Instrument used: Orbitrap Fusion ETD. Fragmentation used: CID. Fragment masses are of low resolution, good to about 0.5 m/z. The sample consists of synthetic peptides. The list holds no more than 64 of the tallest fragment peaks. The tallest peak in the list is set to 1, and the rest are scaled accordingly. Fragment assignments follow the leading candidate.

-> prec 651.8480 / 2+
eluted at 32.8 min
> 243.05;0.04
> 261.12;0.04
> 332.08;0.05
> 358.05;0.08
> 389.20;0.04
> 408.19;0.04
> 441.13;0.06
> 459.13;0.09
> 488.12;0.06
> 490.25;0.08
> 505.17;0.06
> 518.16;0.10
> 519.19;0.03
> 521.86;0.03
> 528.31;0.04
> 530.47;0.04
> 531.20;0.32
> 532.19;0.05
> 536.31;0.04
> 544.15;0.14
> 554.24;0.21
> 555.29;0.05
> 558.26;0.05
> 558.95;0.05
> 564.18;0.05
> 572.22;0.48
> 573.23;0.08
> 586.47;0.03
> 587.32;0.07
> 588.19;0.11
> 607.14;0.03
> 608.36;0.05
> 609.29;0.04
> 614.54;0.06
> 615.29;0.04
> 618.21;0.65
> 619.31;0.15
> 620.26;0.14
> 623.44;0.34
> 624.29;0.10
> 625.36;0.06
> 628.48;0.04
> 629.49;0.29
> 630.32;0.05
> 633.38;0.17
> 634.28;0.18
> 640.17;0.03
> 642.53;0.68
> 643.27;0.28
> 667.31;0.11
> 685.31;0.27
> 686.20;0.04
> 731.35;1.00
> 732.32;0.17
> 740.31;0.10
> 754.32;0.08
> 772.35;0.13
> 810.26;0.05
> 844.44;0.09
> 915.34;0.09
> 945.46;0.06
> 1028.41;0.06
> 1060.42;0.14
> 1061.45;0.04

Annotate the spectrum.
531.20 = y5, 618.21 = y6, 731.35 = y7, 844.44 = y8, 945.46 = y9, 1060.42 = y10, 243.05 = b2, 358.05 = b3, 459.13 = b4, 572.22 = b5, 685.31 = b6, 772.35 = b7, 441.13 = b4-H2O, 554.24 = b5-H2O, 667.31 = b6-H2O, 754.32 = b7-H2O, 544.15 = a5, 642.53 = prec-H2O^2, 532.19 = y5 iso1, 555.29 = b5-H2O iso1, 573.23 = b5 iso1, 619.31 = y6 iso1, 686.20 = b6 iso1, 732.32 = y7 iso1, 1061.45 = y10 iso1

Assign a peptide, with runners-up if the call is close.
  LEDTILSPTASR (confidence 99%)

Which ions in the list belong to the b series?
b2, b3, b4, b5, b6 and b7.

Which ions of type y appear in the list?
y5, y6, y7, y8, y9 and y10.

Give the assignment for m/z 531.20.
The signal at m/z 531.20 is annotated y5: the last 5 residues (PTASR), charge 1+.